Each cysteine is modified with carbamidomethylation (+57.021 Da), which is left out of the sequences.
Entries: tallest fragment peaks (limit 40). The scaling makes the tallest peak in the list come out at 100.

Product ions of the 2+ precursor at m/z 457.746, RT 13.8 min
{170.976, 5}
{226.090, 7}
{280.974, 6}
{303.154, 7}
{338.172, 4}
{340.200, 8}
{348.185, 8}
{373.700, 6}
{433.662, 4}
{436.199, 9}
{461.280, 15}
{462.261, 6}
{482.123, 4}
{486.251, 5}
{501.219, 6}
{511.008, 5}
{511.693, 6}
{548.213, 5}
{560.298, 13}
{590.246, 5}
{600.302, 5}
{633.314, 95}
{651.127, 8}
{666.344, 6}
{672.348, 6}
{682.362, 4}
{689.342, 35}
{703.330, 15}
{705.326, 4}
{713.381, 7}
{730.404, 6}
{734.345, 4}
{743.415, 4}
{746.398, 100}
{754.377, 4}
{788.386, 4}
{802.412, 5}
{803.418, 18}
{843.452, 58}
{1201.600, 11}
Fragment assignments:
  348.185 y4
  373.700 y8++
  633.314 y7
  746.398 y8
  843.452 y9
Assignment: APLGDIGGSK, 0.99
Elemental formula: C39H67N11O14
Matched intensity: 50%
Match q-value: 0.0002
Protein: Superoxide dismutase copper/zinc binding domain-containing protein (PDIGIT_LOCUS5991, A0A9W4XIK0)
Residues: 143-152
Neutral mass: 913.477 Da
Order not fixed by the main ion series: G4-I6, G7-K10

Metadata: Organism of origin: Periconia digitata. Sample conditions: strain: Y3 (CNCM I-4278); material: mycelium. Protease used: trypsin. Run on timsTOF Pro.